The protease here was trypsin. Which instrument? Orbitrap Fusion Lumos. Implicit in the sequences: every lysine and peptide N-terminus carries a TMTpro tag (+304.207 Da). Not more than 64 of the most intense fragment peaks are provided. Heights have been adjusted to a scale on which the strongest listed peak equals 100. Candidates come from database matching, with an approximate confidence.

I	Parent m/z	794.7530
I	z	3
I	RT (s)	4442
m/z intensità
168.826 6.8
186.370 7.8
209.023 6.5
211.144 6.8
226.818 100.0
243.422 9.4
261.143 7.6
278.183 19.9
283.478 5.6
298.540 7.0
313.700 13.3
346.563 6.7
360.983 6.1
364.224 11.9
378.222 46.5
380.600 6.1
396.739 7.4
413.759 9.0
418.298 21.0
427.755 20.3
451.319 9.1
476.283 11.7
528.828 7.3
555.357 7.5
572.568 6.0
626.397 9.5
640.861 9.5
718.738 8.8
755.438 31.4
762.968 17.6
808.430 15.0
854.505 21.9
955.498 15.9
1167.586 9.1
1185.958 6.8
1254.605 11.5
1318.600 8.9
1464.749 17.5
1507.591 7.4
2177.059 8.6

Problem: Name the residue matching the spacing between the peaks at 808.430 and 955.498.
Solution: That is a gap of 147.068, so it matches phenylalanine (F) (residue mass 147.068).

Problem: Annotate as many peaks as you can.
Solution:
808.430: y7
955.498: y8
1318.600: y11
418.298: b1
555.357: b2
278.183: b2(2+)
626.397: b3
313.700: b3(2+)
755.438: b4
378.222: b4(2+)
854.505: b5
427.755: b5(2+)
476.283: b6(2+)
640.861: b9(2+)
1167.586: y10-CH4SO
1254.605: y11-CH4SO
1464.749: y13-CH4SO
211.144: internal PL

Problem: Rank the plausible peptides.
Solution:
- IHAEVPLSEM[Oxidation]FGYATQLR: very strong

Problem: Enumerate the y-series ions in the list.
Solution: y7, y8 and y11.

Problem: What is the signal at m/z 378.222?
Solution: The annotation at m/z 378.222 is b4(2+), which stands for the first 4 residues (IHAE), charge 2+.

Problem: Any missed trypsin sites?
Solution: The peptide contains none.